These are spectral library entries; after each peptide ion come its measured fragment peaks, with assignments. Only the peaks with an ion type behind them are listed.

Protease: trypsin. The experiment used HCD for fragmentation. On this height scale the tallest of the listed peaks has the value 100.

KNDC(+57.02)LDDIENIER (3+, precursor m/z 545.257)
175.119,59% [y1]
226.120,25% [b2-NH3]
304.164,31% [y2]
358.175,10% [b3]
417.246,15% [y3]
514.265,13% [y4-NH3]
518.205,19% [b4]
531.289,72% [y4]
631.292,17% [b5]
642.320,15% [y5-H2O]
643.312,14% [y5-NH3]
660.333,100% [y5]
746.315,15% [b6]
861.341,78% [b7]
888.449,15% [y7]
974.428,10% [b8]
Confidence: 0.99

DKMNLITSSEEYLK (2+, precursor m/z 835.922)
200.140,9% [int(NL-CO)]
226.119,51% [b2-H2O]
228.135,7% [int(NL)]
244.130,38% [b2]
246.092,15% [int(MN)]
260.197,15% [y2]
277.156,5% [int(YL)]
357.161,25% [b3-H2O]
359.177,16% [int(MNL)]
375.170,25% [b3]
423.261,18% [y3]
472.185,18% [b4-NH3]
489.215,12% [b4]
552.308,13% [y4]
574.302,14% [a5]
585.274,18% [b5-NH3]
602.298,26% [b5]
681.339,7% [y5]
687.388,8% [a6]
715.380,17% [b6]
768.380,14% [y6]
769.395,6% [y13-H2O(2+)]
778.400,5% [y13(2+)]
827.411,11% [p-NH3(2+)]
855.410,27% [y7]
956.461,100% [y8]
1069.544,92% [y9]
1119.535,6% [b10]
1182.629,28% [y10]
1248.578,15% [b11]
1296.667,55% [y11]
1411.638,10% [b12]
1427.716,38% [y12]
Confidence: 0.99

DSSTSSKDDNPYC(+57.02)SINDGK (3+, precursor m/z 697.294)
175.072,51% [a2]
203.067,22% [b2]
204.134,30% [y2]
233.129,17% [int(PY-CO)]
261.125,8% [int(PY)]
272.089,9% [b3-H2O]
319.162,11% [y3]
373.135,8% [b4-H2O]
433.204,44% [y4]
527.238,26% [y9(2+)]
546.293,12% [y5]
633.318,44% [y6]
776.320,10% [y7-NH3]
793.352,100% [y7]
850.358,10% [y15(2+)]
923.358,17% [b9]
956.421,33% [y8]
1019.404,10% [b10-H2O]
1020.376,11% [b10-NH3]
1037.409,56% [b10]
1053.468,29% [y9]
1167.495,22% [y10]
Confidence: 0.99

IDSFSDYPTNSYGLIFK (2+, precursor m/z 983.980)
201.123,15% [a2]
207.113,25% [int(SF-CO)]
229.118,27% [b2]
235.109,11% [int(SF)]
279.098,8% [int(DY)]
294.181,25% [y2]
298.140,33% [b3-H2O]
316.152,29% [b3]
366.130,15% [int(SDY)]
407.263,10% [y3]
437.167,16% [int(DSFS)]
445.215,10% [b4-H2O]
577.374,16% [y5]
647.272,9% [b6-H2O]
740.433,18% [y6]
827.475,12% [y7]
941.521,9% [y8]
1139.611,100% [y10]
1140.609,100% [y10+i]
1302.661,25% [y11]
1504.741,18% [y13]
Confidence: 0.99